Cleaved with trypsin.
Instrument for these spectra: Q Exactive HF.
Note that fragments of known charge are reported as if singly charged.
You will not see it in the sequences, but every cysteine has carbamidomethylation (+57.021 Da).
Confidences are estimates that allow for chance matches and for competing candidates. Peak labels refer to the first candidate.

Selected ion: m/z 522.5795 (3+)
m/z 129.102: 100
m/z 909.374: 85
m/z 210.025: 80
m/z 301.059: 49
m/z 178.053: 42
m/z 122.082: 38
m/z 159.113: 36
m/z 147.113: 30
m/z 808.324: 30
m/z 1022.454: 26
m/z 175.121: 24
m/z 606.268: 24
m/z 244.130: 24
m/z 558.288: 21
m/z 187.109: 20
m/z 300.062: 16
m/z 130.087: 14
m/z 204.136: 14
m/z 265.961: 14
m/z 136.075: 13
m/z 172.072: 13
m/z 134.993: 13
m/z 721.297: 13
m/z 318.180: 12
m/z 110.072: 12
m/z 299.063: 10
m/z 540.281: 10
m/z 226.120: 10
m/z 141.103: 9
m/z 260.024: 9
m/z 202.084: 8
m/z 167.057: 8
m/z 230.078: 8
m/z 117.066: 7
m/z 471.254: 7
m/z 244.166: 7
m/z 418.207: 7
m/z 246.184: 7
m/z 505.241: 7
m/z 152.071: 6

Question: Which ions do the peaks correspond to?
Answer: 129.102 = y1-H2O; 130.087 = y1-NH3; 147.113 = y1; 159.113 = a2; 187.109 = b2; 204.136 = y2; 318.180 = y3; 606.268 = y5; 721.297 = y6; 808.324 = y7; 909.374 = y8; 1022.454 = y9

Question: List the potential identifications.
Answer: VSNDKITSDCQNGK (secure, 99%)

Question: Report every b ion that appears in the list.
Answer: b2.